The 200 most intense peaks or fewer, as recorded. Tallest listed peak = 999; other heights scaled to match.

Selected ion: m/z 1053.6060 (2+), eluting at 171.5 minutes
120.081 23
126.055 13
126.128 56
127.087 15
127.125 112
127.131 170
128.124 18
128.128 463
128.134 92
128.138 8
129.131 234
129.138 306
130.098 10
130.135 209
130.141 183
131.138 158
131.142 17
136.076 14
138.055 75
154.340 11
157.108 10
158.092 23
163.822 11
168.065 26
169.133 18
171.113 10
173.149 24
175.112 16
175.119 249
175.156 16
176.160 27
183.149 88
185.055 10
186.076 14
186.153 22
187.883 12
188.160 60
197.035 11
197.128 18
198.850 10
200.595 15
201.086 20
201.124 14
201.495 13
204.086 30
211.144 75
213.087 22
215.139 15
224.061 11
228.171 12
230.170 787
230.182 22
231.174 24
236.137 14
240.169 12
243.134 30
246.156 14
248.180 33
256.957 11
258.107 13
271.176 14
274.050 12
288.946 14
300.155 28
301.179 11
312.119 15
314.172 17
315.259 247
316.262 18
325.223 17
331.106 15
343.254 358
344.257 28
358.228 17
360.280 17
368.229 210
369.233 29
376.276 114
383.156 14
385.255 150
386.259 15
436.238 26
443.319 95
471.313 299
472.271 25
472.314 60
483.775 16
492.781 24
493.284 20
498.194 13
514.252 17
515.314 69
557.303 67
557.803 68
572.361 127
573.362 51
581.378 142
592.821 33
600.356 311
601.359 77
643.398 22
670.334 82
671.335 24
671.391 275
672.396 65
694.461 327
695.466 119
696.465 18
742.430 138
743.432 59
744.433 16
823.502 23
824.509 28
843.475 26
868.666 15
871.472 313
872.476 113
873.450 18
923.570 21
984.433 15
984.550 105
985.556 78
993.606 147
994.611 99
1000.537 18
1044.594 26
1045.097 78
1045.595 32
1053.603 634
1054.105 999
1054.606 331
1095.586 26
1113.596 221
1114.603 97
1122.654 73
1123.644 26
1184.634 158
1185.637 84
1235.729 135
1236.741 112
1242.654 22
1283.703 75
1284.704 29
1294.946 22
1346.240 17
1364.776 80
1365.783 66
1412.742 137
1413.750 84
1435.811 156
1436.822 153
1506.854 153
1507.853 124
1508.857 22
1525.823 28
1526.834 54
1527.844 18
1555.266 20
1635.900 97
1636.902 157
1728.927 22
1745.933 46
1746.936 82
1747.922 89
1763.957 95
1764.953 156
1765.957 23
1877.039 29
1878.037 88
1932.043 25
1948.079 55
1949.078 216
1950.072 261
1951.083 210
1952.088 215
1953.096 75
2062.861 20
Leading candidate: [+229.1629]-LQEAAELEAVELPVPIR
Probability: 99%
PTMs: a TMT 6/10/11-plex tag on the N-terminus
Chemical formula: C92[13C]4H161N22[15N]O29
Theoretical neutral mass: 2105.1935 Da
Mass error: +1.9 ppm
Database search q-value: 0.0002
Protein match: Band 3 anion transport protein (SLC4A1, P02730)
Taxon: Homo sapiens
Measured neutral mass: 2105.197 Da
Residues whose order the peaks leave open: P13-V14, P15-I16
Marked peaks:
| m/z | ion |
|---|---|
| 175.12 | y1 |
| 385.26 | y3 |
| 581.38 | y5 |
| 694.46 | y6 |
| 823.50 | y7 |
| 993.61 | y9 |
| 1122.65 | y10 |
| 1235.73 | y11 |
| 1364.78 | y12 |
| 1435.81 | y13 |
| 1506.85 | y14 |
| 1635.90 | y15 |
| 1763.96 | y16 |
| 343.25 | b1 |
| 471.31 | b2 |
| 600.36 | b3 |
| 671.39 | b4 |
| 742.43 | b5 |
| 871.47 | b6 |
| 984.55 | b7 |
| 1113.60 | b8 |
| 1184.63 | b9 |
| 1283.70 | b10 |
| 1412.74 | b11 |
| 1525.82 | b12 |
| 157.11 | y1-H2O |
| 158.09 | y1-NH3 |
| 271.18 | y2-NH3 |
| 368.23 | y3-NH3 |
| 1745.93 | y16-H2O |
| 1746.94 | y16-NH3 |
| 1095.59 | b8-H2O |
| 315.26 | a1 |
| 443.32 | a2 |
| 572.36 | a3 |
| 643.40 | a4 |
| 843.48 | a6 |
| 1044.59 | precursor-H2O++ |
| 1045.10 | precursor-NH3++ |
| 1053.60 | precursor++ |
| 169.13 | internal PV-CO |
| 171.11 | internal AV |
| 183.15 | internal LP-CO |
| 197.13 | internal PV |
| 201.09 | internal EA |
| 211.14 | internal LP |
| 215.14 | internal EL-CO |
| 243.13 | internal EL |
| 258.11 | internal QE |
| 300.16 | internal EAV |
| 314.17 | internal AEL |
| 230.17 | cleaved tag |
| 126.13 | reporter |
| 127.13 | reporter |
| 127.13 | reporter |
| 128.12 | reporter |
| 128.13 | reporter |
| 128.13 | reporter |
| 128.14 | reporter |
| 129.13 | reporter |
| 129.14 | reporter |
| 130.14 | reporter |
| 130.14 | reporter |
| 131.14 | reporter |
| 131.14 | reporter |
| 231.17 | cleaved tag isotope |
| 316.26 | a1 isotope |
| 344.26 | b1 isotope |
| 369.23 | y3-NH3 isotope |
| 386.26 | y3 isotope |
| 472.31 | b2 isotope |
| 573.36 | a3 isotope |
| 601.36 | b3 isotope |
| 672.40 | b4 isotope |
| 695.47 | y6 isotope |
| 696.47 | y6 2nd isotope |
| 743.43 | b5 isotope |
| 744.43 | b5 2nd isotope |
| 872.48 | b6 isotope |
| 985.56 | b7 isotope |
| 994.61 | y9 isotope |
| 1045.60 | precursor-NH3++ isotope |
| 1054.11 | precursor++ isotope |
| 1054.61 | precursor++ 2nd isotope |
| 1114.60 | b8 isotope |
| 1185.64 | b9 isotope |
| 1236.74 | y11 isotope |
| 1284.70 | b10 isotope |
| 1365.78 | y12 isotope |
| 1413.75 | b11 isotope |
| 1436.82 | y13 isotope |
| 1507.85 | y14 isotope |
| 1508.86 | y14 2nd isotope |
| 1636.90 | y15 isotope |
| 1764.95 | y16 isotope |
| 1765.96 | y16 2nd isotope |

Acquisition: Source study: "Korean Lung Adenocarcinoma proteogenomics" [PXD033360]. Sample origin: Homo sapiens. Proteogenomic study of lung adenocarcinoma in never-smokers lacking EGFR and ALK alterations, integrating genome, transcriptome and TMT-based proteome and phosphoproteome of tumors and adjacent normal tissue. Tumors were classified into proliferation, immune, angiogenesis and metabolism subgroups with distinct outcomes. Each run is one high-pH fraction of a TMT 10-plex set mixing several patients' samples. Sample details: material: lung tissue; clinical group: never-smoker lung adenocarcinoma without EGFR or ALK alteration; extract: tryptic peptides, high-pH reversed-phase fraction, global proteome; fraction: 9. Protein cleavage by trypsin. Note that the data were acquired on Q Exactive with HCD fragmentation.